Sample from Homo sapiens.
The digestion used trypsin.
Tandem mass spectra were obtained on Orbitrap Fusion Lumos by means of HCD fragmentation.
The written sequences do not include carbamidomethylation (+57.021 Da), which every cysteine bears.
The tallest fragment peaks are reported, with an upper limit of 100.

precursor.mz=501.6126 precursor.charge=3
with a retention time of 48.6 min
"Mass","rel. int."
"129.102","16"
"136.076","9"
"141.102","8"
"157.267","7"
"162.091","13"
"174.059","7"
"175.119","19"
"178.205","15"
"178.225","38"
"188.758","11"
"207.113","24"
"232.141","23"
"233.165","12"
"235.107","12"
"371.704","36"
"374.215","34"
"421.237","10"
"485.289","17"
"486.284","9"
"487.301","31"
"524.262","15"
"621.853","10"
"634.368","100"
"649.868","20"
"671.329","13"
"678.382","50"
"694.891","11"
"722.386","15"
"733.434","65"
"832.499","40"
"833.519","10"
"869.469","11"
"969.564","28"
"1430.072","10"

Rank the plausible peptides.
FSGK(+114.04)HVVFIAQR 0.99

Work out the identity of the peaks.
y(5): 634.368
y(6): 733.434
y(11)^2: 678.382
y(7): 832.499
y(3): 374.215
y(4): 487.301
y(8): 969.564
a(2): 207.113
y(1): 175.119
y(8)^2: 485.289
int(SGK(+114.04)H): 524.262
b(5): 671.329
b(2): 235.107
b(7): 869.469